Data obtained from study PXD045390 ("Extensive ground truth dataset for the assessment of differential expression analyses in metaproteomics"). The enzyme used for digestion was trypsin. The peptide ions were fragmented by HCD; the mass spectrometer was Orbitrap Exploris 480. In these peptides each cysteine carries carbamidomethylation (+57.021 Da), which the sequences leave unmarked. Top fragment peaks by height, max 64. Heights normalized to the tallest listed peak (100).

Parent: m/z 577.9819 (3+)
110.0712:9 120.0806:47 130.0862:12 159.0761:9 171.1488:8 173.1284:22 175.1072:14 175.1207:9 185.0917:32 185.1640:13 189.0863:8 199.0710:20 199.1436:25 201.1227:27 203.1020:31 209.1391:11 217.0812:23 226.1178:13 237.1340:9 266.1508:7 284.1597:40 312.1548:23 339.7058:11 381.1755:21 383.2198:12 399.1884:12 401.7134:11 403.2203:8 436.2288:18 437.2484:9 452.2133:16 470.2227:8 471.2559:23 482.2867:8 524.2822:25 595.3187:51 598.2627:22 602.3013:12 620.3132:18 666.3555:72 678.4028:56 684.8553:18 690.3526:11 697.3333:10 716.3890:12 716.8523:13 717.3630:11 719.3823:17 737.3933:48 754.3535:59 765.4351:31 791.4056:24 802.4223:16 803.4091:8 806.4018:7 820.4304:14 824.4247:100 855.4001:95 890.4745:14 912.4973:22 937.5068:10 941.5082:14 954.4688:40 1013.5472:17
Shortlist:
- HVGAAPSVTFSPVVHAR, confident
Monoisotopic mass: 1730.9216 Da; Mass error: +1.3 ppm; Matched intensity: 32%; Backbone bonds with an ion: 9 of 16; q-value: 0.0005; Observed mass: 1730.924 Da; Residues the ladder does not order: H1-V2, G3-A5, P6-S7, P12-V13, V14-A16
Annotated peaks:
  110.0712 imm(H)
  120.0806 imm(F)
  175.1207 y1+
  209.1391 a2+
  237.1340 b2+
  266.1508 internal PSV-H2O
  284.1597 internal PSV
  339.7058 y6++
  401.7134 b9-H2O++
  436.2288 b5+
  482.2867 y4+
  602.3013 b7-H2O+
  620.3132 b7+
  666.3555 b14-H2O++
  678.4028 y6+
  719.3823 b8+
  765.4351 y7+
  802.4223 b9-H2O+
  820.4304 b9+
  912.4973 y8+
  1013.5472 y9+